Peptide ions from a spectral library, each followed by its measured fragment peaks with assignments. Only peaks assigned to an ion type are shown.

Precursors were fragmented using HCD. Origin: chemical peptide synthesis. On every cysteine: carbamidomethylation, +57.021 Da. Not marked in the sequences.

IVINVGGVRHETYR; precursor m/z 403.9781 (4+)
110.07[47] "imm H"
112.09[24] "imm R-NH3"
136.08[46] "imm Y"
158.09[17] "y1-NH3"
175.12[146] "y1"
185.16[466] "a2"
186.12[102] "NV-CO internal"
200.14[28] "IN-CO internal"
213.16[153] "b2"
214.12[28] "NV internal"
228.13[145] "IN internal"
326.24[16] "b3"
327.20[39] "VIN internal"
338.18[22] "y2"
370.22[15] "GGVR internal"
422.71[16] "y6-NH3^2+"
431.22[20] "y6^2+"
439.23[80] "y3"
480.76[27] "y7^2+"
500.75[19] "y8-NH3^2+"
509.27[144] "y8^2+"
528.77[22] "y9-H2O^2+"
529.26[96] "y9-NH3^2+"
537.78[689] "y9^2+"
568.27[42] "y4"
578.80[53] "y10-NH3^2+"
587.31[454] "y10^2+"
635.32[23] "y11-H2O^2+"
635.82[231] "y11-NH3^2+"
644.33[1000] "y11^2+"
692.36[36] "y12-NH3^2+"
700.87[126] "y12^2+"
705.33[83] "y5"
844.40[23] "y6-NH3"
1057.52[36] "y9-NH3"
Match probability: 99%

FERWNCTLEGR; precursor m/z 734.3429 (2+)
120.08[108] "imm F"
158.09[62] "y1-NH3"
175.12[155] "y1"
215.11[86] "y2-NH3"
232.14[897] "y2"
249.12[107] "a2"
277.12[101] "b2"
416.20[153] "b3-NH3"
433.22[217] "b3"
474.27[83] "y4"
488.71[63] "b7-H2O^2+"
575.31[74] "y5"
587.77[185] "y9-NH3^2+"
596.29[710] "y9^2+"
602.28[52] "b4-NH3"
725.34[495] "precursor-H2O^2+"
725.83[1000] "precursor-NH3^2+"
832.35[50] "y7-NH3"
849.39[144] "y7"
994.43[68] "b7"
1035.45[304] "y8"
1107.51[134] "b8"
1174.54[101] "y9-NH3"
1236.55[731] "b9"
1293.56[132] "b10"
Match probability: 99%

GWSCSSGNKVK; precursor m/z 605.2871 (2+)
129.10[283] "y1-H2O"
130.09[67] "y1-NH3"
147.11[332] "y1"
216.11[350] "a2"
244.11[620] "b2"
246.18[110] "y2"
248.07[72] "SC internal"
331.14[137] "b3"
440.22[156] "y8^2+"
474.73[95] "y9-H2O^2+"
483.74[838] "y9^2+"
545.34[71] "y5"
568.26[88] "y10-NH3^2+"
576.77[189] "y10^2+"
596.28[685] "precursor-H2O^2+"
632.37[188] "y6"
647.21[66] "b6-H2O"
719.41[400] "y7"
879.43[347] "y8"
949.46[93] "y9-NH3"
964.40[90] "b9"
966.47[1000] "y9"
1063.47[334] "b10"
Match probability: 99%

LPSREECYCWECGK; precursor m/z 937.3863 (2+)
129.10[111] "y1-H2O"
147.11[83] "y1"
159.09[72] "imm W"
186.12[59] "y2-H2O"
204.13[362] "y2"
346.15[67] "y3-H2O"
364.16[774] "y3"
475.20[147] "y4-H2O"
493.21[316] "y4"
598.25[89] "b9^2+"
679.29[262] "y5"
712.36[120] "b6"
755.81[101] "b11^2+"
788.79[52] "y11^2+"
832.32[113] "y12^2+"
835.81[62] "b12^2+"
839.31[199] "y6"
864.33[74] "b13^2+"
880.84[347] "y13^2+"
928.38[709] "precursor-H2O^2+"
928.88[1000] "precursor-NH3^2+"
1002.38[111] "y7"
1035.45[265] "b8"
1162.41[128] "y8"
1167.49[51] "a9"
1195.49[279] "b9"
1291.45[78] "y9"
1353.57[102] "a10"
1381.56[288] "b10"
1482.60[82] "a11"
1510.61[656] "b11"
1670.64[122] "b12"
Match probability: 99%